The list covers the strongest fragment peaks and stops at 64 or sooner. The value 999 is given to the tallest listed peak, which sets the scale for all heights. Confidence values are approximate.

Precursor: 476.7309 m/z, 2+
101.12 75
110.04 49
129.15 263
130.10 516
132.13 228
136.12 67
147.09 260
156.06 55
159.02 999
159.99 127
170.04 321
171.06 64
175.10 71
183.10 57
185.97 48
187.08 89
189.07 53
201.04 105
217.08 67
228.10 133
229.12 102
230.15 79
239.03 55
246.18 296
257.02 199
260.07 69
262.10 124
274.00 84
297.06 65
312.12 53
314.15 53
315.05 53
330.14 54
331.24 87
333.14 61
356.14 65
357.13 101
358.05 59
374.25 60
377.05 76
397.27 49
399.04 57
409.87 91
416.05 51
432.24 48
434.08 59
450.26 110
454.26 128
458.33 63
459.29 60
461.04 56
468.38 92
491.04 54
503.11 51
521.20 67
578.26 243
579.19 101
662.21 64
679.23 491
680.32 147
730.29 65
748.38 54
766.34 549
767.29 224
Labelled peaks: 147.09 (y1 +K); 246.18 (y2 +V); 374.25 (y3 +Q); 578.26 (y5 +CT); 679.23 (y6 +T); 766.34 (y7 +S); 274.00 (b2 +WS); 129.15 (y1-H2O); 130.10 (y1-NH3); 228.10 (y2-H2O); 458.33 (y4-NH3); 748.38 (y7-H2O); 257.02 (b2-NH3); 357.13 (b3-H2O); 680.32 (y6 13C); 767.29 (y7 13C)
Putative IDs: {"WSTCTQVK": "99%"}
PTMs: none
Elemental formula: C41H65N11O13S
Calculated mass: 951.4484 Da
Precursor mass error: -1.2 ppm
Cleavages seen: 6 of 7
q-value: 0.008
Source protein: Titin (TTN, Q8WZ42)
Residues whose order the peaks leave open: C4-T5

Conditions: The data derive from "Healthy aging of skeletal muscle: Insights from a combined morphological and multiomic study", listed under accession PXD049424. The sample under study is from Homo sapiens. Recorded for this sample: material: skeletal muscle biopsy; clinical group: healthy (no neuromuscular disorder); extract: whole tissue protein lysate, tryptic digest. Protease: trypsin. Spectra from Orbitrap Fusion Lumos, fragmentation method HCD. Fragment tolerance: 0.5 m/z.